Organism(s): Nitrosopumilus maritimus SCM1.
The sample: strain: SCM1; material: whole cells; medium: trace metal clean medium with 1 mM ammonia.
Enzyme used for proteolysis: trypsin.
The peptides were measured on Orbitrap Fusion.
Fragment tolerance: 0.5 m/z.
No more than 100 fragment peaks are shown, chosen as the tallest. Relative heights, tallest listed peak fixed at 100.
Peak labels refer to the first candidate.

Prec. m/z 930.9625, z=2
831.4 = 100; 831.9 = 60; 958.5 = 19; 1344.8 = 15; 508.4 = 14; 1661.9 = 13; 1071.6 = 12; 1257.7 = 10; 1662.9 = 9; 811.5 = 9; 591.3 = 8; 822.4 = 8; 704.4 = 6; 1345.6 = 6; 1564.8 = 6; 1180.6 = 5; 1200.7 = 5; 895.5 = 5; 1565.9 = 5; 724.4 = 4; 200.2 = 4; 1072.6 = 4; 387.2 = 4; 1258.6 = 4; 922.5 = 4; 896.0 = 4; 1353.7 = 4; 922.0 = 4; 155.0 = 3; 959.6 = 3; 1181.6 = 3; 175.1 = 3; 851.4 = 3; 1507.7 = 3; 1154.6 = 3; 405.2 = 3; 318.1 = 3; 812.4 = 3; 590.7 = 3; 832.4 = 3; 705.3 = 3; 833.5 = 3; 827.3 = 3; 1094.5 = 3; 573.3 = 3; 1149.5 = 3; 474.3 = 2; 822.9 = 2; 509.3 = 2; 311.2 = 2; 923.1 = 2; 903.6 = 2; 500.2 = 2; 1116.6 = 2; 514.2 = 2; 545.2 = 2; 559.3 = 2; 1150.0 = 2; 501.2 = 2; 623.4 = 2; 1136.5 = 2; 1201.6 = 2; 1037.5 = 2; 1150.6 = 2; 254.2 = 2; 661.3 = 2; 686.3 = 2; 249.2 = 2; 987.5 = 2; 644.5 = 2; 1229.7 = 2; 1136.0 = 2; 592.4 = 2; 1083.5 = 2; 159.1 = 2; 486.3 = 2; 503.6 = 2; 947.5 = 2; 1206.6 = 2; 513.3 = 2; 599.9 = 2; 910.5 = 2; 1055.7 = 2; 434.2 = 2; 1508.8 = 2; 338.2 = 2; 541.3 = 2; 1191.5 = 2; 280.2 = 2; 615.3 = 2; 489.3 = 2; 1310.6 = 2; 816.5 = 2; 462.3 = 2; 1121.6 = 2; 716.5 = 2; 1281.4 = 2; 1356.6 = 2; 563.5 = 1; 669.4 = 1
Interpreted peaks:
| m/z | ion |
|---|---|
| 175.1 | y(1) |
| 508.4 | y(4) |
| 623.4 | y(5) |
| 724.4 | y(6) |
| 811.5 | y(7) |
| 958.5 | y(8) |
| 1071.6 | y(9) |
| 1200.7 | y(10) |
| 1257.7 | y(11) |
| 1344.8 | y(12) |
| 1507.7 | y(13) |
| 1564.8 | y(14) |
| 1661.9 | y(15) |
| 831.4 | y(15)++ |
| 895.5 | y(16)++ |
| 200.2 | b(2) |
| 903.6 | b(9) |
| 1353.7 | b(13) |
| 500.2 | b(5)-NH3 |
| 922.0 | precursor-H2O++ |
| 509.3 | y(4) iso1 |
| 812.4 | y(7) iso1 |
| 959.6 | y(8) iso1 |
| 1072.6 | y(9) iso1 |
| 1201.6 | y(10) iso1 |
| 1258.6 | y(11) iso1 |
| 1345.6 | y(12) iso1 |
| 1508.8 | y(13) iso1 |
| 1565.9 | y(14) iso1 |
| 1662.9 | y(15) iso1 |
Assignment: AKPGYSGEIFSTDGIYR - 99%
Molecular formula: C84H125N21O27 | Theoretical neutral mass: 1859.9054 Da | Precursor error: +2.7 ppm | Bonds covered: 14 of 16 | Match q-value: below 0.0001 | Species: Nitrosopumilus maritimus